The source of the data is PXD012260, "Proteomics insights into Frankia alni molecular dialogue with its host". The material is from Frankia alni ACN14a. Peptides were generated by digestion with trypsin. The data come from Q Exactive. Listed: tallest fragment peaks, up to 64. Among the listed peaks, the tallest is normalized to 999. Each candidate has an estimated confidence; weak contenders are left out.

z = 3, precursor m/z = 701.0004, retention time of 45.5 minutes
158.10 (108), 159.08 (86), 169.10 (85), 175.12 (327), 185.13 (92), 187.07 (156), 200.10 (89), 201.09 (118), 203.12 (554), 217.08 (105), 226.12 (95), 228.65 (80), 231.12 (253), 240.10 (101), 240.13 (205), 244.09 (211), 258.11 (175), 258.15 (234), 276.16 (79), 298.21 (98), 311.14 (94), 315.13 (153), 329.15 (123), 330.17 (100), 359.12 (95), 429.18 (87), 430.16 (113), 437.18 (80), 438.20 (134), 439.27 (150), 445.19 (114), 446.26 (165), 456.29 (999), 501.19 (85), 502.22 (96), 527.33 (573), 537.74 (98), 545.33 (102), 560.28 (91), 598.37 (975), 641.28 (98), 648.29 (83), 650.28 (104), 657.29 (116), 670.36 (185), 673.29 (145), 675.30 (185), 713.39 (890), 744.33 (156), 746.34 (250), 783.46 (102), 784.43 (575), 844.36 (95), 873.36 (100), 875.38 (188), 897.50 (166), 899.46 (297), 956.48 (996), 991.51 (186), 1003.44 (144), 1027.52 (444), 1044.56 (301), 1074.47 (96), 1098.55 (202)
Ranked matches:
1. MVSELDAEQAAGDADAAPALR: 99%
Modified residues: none | Formula: C86H141N25O34S | Matched intensity: 76% | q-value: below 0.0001 | Source protein: Leucine-binding protein domain-containing protein (FRAAL5631, Q0RE48) | Organism: Frankia alni | Measured neutral mass: 2099.979 Da | Stretches of unproven order: M1-V2, S3-L5, P18-L20
What each peak is: 159.08 -> int(DA-CO), 169.10 -> int(AP), 175.12 -> y1, 185.13 -> int(AL), 187.07 -> int(DA), 200.10 -> int(QA), 201.09 -> int(AE), 203.12 -> a2, 217.08 -> int(SE), 228.65 -> y4 2+, 231.12 -> b2, 240.13 -> int(AAP), 244.09 -> int(AGD), 258.11 -> int(EQ), 311.14 -> int(AEQ-H2O), 315.13 -> int(AAGD), 329.15 -> int(AEQ), 330.17 -> int(SEL), 359.12 -> int(GDAD), 429.18 -> b4-H2O, 439.27 -> y4-NH3, 445.19 -> int(SELD), 456.29 -> y4, 527.33 -> y5, 560.28 -> b5, 598.37 -> y6, 657.29 -> b6-H2O, 675.30 -> b6, 713.39 -> y7, 746.34 -> b7, 784.43 -> y8, 875.38 -> b8, 899.46 -> y9, 956.48 -> y10, 1003.44 -> b9, 1027.52 -> y11, 1074.47 -> b10, 1098.55 -> y12